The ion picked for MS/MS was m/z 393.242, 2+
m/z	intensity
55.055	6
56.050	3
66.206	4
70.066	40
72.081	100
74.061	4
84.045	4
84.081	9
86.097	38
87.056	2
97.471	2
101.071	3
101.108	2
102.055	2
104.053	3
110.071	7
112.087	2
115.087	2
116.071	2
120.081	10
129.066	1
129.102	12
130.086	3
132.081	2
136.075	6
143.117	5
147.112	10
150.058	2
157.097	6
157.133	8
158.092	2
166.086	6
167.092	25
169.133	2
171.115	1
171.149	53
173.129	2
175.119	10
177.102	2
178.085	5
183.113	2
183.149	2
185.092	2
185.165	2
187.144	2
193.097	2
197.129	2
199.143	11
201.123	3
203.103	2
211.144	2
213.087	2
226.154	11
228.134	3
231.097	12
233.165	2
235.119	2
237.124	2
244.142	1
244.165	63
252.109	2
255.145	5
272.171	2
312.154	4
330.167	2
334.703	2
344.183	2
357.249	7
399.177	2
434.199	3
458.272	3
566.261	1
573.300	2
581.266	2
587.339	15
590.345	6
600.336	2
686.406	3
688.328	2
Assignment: VVTEIPK (fairly confident, 85%); else VTEVIPK (doubtful, 5%)
Different peptides fit this precursor.
Molecular formula: C36H64N8O11 | Protein's organism: Mus musculus | Termini: one end was not made by the enzyme | Order not shown by the fragments: T3-E4
Ions assigned (top candidate): imm P at 70.07 | imm V at 72.08 | imm T at 74.06 | imm E-H2O at 84.05 | imm K-NH3 at 84.08 | imm L/I at 86.10 | imm K at 101.11 | imm E at 102.06 | y1-H2O at 129.10 | y1-NH3 at 130.09 | y1 at 147.11 | a2 at 171.15 | int(VT-CO) at 173.13 | int(VT-H2O) at 183.11 | int(IP-CO) at 183.15 | b2 at 199.14 | int(VT) at 201.12 | int(TE-CO) at 203.10 | int(IP) at 211.14 | int(TE-H2O) at 213.09 | y2-H2O at 226.15 | int(TE) at 231.10 | y2 at 244.17 | int(VTE-H2O) at 312.15 | int(VTE) at 330.17 | y6-H2O^2 at 334.70 | int(TEI) at 344.18 | y3 at 357.25 | y5 at 587.34 | y6 at 686.41

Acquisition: The sample was prepared from Mus musculus. Sample conditions: genotype: wild type. Proteolysis was carried out with trypsin. Fragment spectra were generated by HCD and measured on Q Exactive Plus.